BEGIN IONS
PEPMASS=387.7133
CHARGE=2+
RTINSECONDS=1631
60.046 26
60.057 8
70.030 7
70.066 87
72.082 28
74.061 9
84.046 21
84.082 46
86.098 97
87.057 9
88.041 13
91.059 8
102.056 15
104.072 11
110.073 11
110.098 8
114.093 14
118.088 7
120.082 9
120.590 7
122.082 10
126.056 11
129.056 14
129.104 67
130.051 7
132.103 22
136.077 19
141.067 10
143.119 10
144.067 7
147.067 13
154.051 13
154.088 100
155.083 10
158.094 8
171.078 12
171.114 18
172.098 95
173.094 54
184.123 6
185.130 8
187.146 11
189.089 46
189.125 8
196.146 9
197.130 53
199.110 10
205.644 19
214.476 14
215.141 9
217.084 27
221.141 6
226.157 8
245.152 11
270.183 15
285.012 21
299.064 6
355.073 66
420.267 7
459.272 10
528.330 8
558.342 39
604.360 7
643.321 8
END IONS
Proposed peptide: SEVRGGGL (secure)
Chemical formula: C31H55N11O12 | Calculated monoisotopic mass: 773.4032 Da | Matched intensity: 28% | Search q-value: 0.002 | Protein: SKA complex subunit 1 (SKA1, Q96BD8) | Organism: Homo sapiens | Neutral mass: 773.412 Da | Order not shown by the fragments: S1-E2, R4-G6
Marked peaks: 60.046: a1, 72.082: V immonium, 84.046: E-H2O immonium, 86.098: L/I immonium, 102.056: E immonium, 114.093: y1-H2O, 132.103: y1, 171.114: y2-H2O, 189.089: a2, 189.125: y2, 217.084: b2, 459.272: y5, 558.342: y6, 643.321: b7

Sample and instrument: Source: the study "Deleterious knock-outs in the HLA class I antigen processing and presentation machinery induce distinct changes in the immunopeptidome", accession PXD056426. Origin (species): Homo sapiens. Recorded for this sample: strain: HAP1; material: cultured cells; extract: HLA class I immunopeptides (W6/32 immunoprecipitation). Measurement was carried out with no protease digestion. The measurements used Q Exactive HF as the mass spectrometer and HCD for fragmentation.